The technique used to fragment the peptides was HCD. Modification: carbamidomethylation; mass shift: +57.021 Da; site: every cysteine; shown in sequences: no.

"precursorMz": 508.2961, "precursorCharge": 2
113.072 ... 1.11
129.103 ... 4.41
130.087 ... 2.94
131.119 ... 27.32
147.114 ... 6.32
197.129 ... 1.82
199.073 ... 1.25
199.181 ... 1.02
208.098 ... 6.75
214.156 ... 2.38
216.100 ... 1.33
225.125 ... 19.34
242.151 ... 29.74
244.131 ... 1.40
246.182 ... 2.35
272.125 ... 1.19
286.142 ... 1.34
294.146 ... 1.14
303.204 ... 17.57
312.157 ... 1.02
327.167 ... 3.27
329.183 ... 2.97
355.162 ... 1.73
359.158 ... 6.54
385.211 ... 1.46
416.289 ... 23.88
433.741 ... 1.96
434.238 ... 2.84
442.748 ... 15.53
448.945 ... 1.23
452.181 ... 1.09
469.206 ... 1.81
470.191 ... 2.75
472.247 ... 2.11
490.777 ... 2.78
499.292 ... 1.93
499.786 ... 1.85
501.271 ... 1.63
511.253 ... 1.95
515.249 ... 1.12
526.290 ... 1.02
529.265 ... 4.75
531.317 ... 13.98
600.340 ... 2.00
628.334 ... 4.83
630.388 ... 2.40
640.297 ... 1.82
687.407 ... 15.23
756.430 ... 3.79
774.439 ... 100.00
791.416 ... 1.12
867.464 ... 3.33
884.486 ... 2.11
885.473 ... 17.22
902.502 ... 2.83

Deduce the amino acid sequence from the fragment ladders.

Precursor m/z 508.2961, charge 2+, neutral mass 1014.578 Da.

We read the y series from the C-terminus, starting from water plus a proton (19.018):
y1 147.114: +128.096 = K
y2 246.182: +99.068 = V
y3 303.204: +57.022 = G
y4 416.289: +113.085 = L/I
y5 531.317: +115.028 = D
y6 630.388: +99.071 = V
y7 687.407: +57.019 = G
y8 774.439: +87.032 = S
y9 902.502: +128.063 = Q
Mass difference, last y ion to MH+: 113.08 = L/I

Here is the b series, read from the N-terminus and starting from a proton (1.007):
b2 242.151: +241.144 = maybe L/I + Q; order not shown
b3 329.183: +87.032 = S

The matching sequence is LQSGVDIGVK, which has a calculated mass of 1014.571 Da. Caveat: nothing in these steps tells L from I.

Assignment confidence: near certain, 99%
Assigned peaks:
- 147.114: y1
- 246.182: y2
- 303.204: y3
- 416.289: y4
- 531.317: y5
- 630.388: y6
- 687.407: y7
- 774.439: y8
- 902.502: y9
- 242.151: b2
- 329.183: b3
- 129.103: y1-H2O
- 130.087: y1-NH3
- 756.430: y8-H2O
- 884.486: y9-H2O
- 885.473: y9-NH3
- 442.748: y9-H2O^2
- 225.125: b2-NH3
- 312.157: b3-NH3
- 214.156: a2
- 499.292: precursor-H2O^2
- 499.786: precursor-NH3^2
- 216.100: internal-QS
- 244.131: internal-SGV
- 272.125: internal-GVD
- 286.142: internal-DIG
- 359.158: internal-SGVD
- 385.211: internal-GVDI